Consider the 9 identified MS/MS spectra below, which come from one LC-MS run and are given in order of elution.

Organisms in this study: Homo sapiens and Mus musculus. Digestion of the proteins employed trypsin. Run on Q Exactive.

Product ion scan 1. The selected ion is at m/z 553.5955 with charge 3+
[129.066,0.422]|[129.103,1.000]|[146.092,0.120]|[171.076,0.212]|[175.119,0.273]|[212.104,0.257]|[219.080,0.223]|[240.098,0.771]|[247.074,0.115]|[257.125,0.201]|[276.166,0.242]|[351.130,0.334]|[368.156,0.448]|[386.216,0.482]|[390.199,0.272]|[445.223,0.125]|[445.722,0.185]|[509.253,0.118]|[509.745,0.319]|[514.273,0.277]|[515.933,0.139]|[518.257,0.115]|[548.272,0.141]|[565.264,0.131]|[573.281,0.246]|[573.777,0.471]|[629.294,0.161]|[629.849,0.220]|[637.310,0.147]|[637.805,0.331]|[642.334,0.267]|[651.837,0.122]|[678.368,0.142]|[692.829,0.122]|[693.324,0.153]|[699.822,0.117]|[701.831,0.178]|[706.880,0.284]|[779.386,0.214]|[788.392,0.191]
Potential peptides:
  (-17.03)-QQQQQQQHQQPNR [99%]
Precursor mass error: -1.4 ppm
Peak labels: b2 = 240.098; y3 = 386.216; y9-NH3++ = 573.777; b3 = 368.156; b3-NH3 = 351.130; y10-NH3++ = 637.805; y8-NH3++ = 509.745; y4 = 514.273; y1 = 175.119; y6++ = 390.199; y5 = 642.334; a2 = 212.104; y6 = 779.386; int(QQ) = 257.125; y11-NH3++ = 701.831; y8++ = 518.257

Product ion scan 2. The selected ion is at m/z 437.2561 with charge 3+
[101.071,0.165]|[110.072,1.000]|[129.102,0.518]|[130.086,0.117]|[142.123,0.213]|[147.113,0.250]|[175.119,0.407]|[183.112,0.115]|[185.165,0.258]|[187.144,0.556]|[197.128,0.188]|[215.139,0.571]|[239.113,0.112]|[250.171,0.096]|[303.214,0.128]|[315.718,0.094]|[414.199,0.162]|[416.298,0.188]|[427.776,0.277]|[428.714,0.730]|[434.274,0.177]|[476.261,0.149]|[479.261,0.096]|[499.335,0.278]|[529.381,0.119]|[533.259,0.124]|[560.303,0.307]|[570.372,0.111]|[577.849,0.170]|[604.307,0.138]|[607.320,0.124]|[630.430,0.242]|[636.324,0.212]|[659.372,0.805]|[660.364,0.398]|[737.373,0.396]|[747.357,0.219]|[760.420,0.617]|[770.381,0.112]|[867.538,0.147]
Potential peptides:
  LNQSPSLAPVKR [90%]
Precursor mass error: -3.7 ppm
Peak labels: y1 = 175.119; y4 = 499.335; y8++ = 434.274; Imm-Q = 101.071; y8 = 867.538; y2 = 303.214; y5 = 570.372; y4++ = 250.171

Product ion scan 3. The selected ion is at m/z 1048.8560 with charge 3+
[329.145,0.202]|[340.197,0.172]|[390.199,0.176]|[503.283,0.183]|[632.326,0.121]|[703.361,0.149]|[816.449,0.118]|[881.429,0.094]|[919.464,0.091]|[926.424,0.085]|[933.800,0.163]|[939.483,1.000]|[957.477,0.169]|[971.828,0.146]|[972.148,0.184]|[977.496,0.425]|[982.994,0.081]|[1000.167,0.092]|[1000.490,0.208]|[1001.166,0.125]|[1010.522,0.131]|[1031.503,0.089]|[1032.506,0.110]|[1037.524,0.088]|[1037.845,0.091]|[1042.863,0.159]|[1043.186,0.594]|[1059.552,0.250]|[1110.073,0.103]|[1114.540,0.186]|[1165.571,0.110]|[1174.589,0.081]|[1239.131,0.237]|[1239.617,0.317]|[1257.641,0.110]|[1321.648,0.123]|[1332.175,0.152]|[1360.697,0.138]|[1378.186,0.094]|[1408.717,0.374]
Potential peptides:
  DVNPGGKEETPGQRPAVTETHQLAELNEK [90%]
Precursor mass error: -0.7 ppm
Peak labels: y26+++ = 939.483; precursor-NH3+++ = 1043.186; y27+++ = 977.496; y26++ = 1408.717; y19++ = 1059.552; y22++ = 1239.131; b3 = 329.145; y4 = 503.283; y3 = 390.199; int(PGGK) = 340.197; precursor-H2O+++ = 1042.863; y6 = 703.361; y28+++ = 1010.522; b25++ = 1321.648; y5 = 632.326; y7 = 816.449; b20++ = 1032.506; y20++ = 1110.073; b26++ = 1378.186; b9 = 926.424; y21++ = 1174.589

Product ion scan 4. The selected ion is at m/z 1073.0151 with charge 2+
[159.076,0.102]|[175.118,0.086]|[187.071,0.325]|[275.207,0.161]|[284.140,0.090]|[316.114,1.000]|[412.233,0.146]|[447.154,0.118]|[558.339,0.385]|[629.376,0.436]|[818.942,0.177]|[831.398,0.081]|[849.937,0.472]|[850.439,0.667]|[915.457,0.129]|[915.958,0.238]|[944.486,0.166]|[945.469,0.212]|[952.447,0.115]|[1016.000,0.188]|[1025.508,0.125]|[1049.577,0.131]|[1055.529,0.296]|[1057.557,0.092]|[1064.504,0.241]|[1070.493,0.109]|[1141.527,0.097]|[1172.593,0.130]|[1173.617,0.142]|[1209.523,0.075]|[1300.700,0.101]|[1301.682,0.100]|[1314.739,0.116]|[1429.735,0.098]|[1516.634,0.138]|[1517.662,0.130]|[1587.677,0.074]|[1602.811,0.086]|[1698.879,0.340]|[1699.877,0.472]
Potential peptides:
  DAEMPATEKDLAEDAPWKK [99%]
Precursor mass error: +2.8 ppm
Peak labels: b3 = 316.114; y15++ isotope = 850.439; y15++ = 849.937; y15 isotope = 1699.877; y5 = 629.376; y4 = 558.339; y15 = 1698.879; b2 = 187.071; precursor-NH3++ = 1064.504; y16++ isotope = 915.958; y8 = 944.486; y2 = 275.207; int(PWK) = 412.233; b14 = 1516.634; y10 = 1172.593; y16++ = 915.457; b4 = 447.154; a2 = 159.076; y11 = 1300.700; y12 = 1429.735; y9 = 1057.557; int(PW) = 284.140; b15 = 1587.677

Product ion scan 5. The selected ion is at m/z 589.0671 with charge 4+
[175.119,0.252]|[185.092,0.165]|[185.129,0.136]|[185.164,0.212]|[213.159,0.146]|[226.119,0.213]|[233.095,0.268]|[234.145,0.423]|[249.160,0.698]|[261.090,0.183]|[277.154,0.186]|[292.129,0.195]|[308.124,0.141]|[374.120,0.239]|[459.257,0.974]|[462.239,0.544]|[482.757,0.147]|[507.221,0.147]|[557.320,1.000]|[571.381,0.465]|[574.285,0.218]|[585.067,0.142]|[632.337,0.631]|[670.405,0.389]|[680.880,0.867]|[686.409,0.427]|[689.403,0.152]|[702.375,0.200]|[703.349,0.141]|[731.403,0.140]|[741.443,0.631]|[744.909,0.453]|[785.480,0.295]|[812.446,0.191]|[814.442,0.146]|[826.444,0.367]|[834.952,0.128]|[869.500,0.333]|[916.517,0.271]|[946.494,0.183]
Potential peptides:
  FFRIPFIRPADQYKDPQSK [90%]
Precursor mass error: +0.6 ppm
Peak labels: y4 = 459.257; b11++ = 680.880; b15+++ = 632.337; b12++ = 744.909; y2 = 234.145; b13++ = 826.444; y5 = 574.285; y6 = 702.375

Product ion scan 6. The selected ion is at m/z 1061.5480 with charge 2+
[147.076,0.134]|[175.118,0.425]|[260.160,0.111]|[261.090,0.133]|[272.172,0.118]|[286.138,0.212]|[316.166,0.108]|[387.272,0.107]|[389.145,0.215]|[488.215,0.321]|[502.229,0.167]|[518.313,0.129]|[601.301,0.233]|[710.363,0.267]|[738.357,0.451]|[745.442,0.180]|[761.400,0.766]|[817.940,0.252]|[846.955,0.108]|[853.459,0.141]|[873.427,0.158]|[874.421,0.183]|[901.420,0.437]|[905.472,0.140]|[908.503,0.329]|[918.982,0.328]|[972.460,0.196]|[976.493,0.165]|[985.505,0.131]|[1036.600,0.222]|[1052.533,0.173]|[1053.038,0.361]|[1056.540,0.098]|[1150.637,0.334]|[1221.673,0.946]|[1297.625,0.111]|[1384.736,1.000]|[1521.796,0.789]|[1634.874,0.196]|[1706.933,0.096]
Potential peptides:
  VADMALHYANKYNIMLVR [99%]
Precursor mass error: -2.3 ppm
Peak labels: y11 = 1384.736; y10 = 1221.673; y12 = 1521.796; y12++ = 761.400; b7 = 738.357; b8 = 901.420; y1 = 175.118; precursor-NH3++ = 1053.038; y9 = 1150.637; y7 = 908.503; y15++ = 918.982; b5 = 488.215; a7 = 710.363; y13++ = 817.940; b6 = 601.301; y8 = 1036.600; int(ADMA) = 389.145; b3 = 286.138; y13 = 1634.874; b9 = 972.460; y6 = 745.442; precursor-H2O++ = 1052.533; y16++ = 976.493; a8 = 873.427; y14++ = 853.459; y4 = 518.313; int(MAL) = 316.166; y3 = 387.272

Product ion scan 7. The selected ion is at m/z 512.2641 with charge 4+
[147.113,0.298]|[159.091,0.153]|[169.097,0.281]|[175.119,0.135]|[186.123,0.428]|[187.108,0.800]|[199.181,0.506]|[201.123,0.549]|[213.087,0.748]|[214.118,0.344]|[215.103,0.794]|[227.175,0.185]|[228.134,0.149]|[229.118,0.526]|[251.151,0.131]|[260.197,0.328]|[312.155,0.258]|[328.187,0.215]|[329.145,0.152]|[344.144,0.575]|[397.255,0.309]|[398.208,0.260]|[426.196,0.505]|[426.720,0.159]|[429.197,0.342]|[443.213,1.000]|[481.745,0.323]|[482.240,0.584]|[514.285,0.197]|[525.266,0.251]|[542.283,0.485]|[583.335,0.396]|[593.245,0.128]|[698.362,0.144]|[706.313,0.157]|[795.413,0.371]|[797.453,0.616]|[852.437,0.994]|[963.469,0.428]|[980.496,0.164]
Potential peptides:
  VDIDVPDVNVQGPDWHLK [99%]
Precursor mass error: +2.7 ppm
Peak labels: b4 = 443.213; y7 = 852.437; a2 = 187.108; b2 = 215.103; int(PD) = 213.087; y8-NH3++ = 482.240; int(DID) = 344.144; int(DI-CO) = 201.123; int(DI) = 229.118; int(PDVN) = 426.196; b5 = 542.283; y8-NH3 = 963.469; int(VN-CO) = 186.123; y4 = 583.335; y6 = 795.413; int(VN) = 214.118; y2 = 260.197; y8-H2O++ = 481.745; y3 = 397.255; y1 = 147.113; y6++ = 398.208; int(DVP) = 312.155; int(PDVNV) = 525.266; b3 = 328.187; a5 = 514.285; y8 = 980.496; y7++ = 426.720; Imm-W = 159.091; int(DVN) = 329.145; int(VQ) = 228.134; y5 = 698.362; int(HL) = 251.151

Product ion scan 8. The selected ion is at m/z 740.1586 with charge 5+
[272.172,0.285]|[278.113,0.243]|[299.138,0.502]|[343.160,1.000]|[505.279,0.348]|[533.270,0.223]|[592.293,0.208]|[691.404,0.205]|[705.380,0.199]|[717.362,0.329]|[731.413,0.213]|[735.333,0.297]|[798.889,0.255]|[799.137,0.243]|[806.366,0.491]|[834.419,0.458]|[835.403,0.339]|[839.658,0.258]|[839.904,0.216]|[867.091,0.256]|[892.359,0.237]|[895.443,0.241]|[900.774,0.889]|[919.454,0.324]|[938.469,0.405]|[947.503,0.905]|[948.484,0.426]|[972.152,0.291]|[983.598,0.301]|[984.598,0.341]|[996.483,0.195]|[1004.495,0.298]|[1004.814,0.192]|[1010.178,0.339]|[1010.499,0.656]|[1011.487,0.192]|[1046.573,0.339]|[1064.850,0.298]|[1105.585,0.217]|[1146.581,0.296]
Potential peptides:
  NDLYYNTITNFSEKDRPENVHGGILADDMGLGK [90%]
Precursor mass error: +1.1 ppm
Peak labels: b3 = 343.160; y25+++ = 900.774; y8 = 806.366; y26+++ = 938.469; y5 = 505.279; y9 = 919.454; y7 = 735.333; y12 = 1146.581; y27+++ = 972.152; y24+++ = 867.091

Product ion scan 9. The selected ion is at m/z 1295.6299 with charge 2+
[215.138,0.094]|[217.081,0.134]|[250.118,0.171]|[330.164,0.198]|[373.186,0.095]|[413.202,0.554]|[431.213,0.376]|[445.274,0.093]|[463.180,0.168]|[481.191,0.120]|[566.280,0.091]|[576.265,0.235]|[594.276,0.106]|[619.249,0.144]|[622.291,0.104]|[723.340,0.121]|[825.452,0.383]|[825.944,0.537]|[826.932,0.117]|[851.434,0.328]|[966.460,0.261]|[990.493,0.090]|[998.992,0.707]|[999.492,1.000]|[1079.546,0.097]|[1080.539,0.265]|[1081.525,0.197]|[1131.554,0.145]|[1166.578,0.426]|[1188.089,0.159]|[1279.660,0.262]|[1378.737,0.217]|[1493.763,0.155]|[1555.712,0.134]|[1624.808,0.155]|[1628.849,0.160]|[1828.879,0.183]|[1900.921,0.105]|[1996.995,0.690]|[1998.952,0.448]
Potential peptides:
  TDITYPAGFMDVISIDKTGENFR [99%]
Precursor mass error: +1.2 ppm
Peak labels: y18++ isotope = 999.492; y18++ = 998.992; y18 = 1996.995; b4-H2O = 413.202; y10 = 1166.578; b4 = 431.213; y7 = 851.434; y19++ = 1080.539; y11 = 1279.660; b9 = 966.460; b5-H2O = 576.265; y12 = 1378.737; b3 = 330.164; y16 = 1828.879; y13 = 1493.763; b15 = 1624.808; int(PAGFMD) = 619.249; b2 = 217.081; y6 = 723.340; b5 = 594.276; y5 = 622.291; y9 = 1079.546; int(PAGF) = 373.186; int(IT) = 215.138; a5 = 566.280; y18-NH3++ = 990.493